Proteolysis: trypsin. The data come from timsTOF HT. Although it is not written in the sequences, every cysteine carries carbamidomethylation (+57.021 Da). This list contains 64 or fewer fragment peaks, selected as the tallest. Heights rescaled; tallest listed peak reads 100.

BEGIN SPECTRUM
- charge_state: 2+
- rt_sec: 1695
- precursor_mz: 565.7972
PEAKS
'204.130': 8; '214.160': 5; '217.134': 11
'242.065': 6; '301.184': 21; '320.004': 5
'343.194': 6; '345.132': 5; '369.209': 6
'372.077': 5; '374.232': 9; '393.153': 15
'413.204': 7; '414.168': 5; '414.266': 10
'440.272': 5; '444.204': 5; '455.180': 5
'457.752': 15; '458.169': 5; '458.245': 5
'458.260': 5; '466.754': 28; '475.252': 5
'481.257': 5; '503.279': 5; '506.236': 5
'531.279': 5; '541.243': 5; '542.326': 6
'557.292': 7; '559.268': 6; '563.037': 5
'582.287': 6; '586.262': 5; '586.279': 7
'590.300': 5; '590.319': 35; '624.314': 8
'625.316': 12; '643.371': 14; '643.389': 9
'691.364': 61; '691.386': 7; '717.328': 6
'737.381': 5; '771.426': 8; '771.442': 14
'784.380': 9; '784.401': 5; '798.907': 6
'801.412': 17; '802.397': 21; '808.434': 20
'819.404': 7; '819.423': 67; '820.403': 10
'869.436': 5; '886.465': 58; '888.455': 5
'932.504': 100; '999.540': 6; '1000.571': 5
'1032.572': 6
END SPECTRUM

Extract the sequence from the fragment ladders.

Since the precursor at m/z 565.7972 has charge 2+, its neutral mass is 1129.580 Da.

Take water plus a proton (19.018) as the start and read the y series from the C-terminus:
y2 204.130: +185.112 = maybe G + K; order not shown
y3 301.184: +97.054 = P
y4 414.266: +113.082 = L/I
y5 542.326: +128.060 = Q
y6 643.371: +101.045 = T
y7 771.442: +128.071 = Q
y8 886.465: +115.023 = D
y9 999.540: +113.075 = L/I
Delta mass, final y ion to intact peptide (MH+): 131.05 = M

That gives MLDQTQLP{185.112}; these steps do not settle the rest. L stands for leucine or isoleucine, which have the same mass.

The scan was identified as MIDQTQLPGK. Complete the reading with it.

GK weighs 185.116, for the gap of 185.112.
Its calculated mass is 1129.580 Da, and the precursor gives 1129.580.

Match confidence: secure, 99%
Fragment assignments:
  204.130 y2
  217.134 a2
  301.184 y3
  414.266 y4
  542.326 y5
  557.292 precursor-17^2
  643.371 y6
  717.328 b6
  771.442 y7
  869.436 y8-17
  886.465 y8
  999.540 y9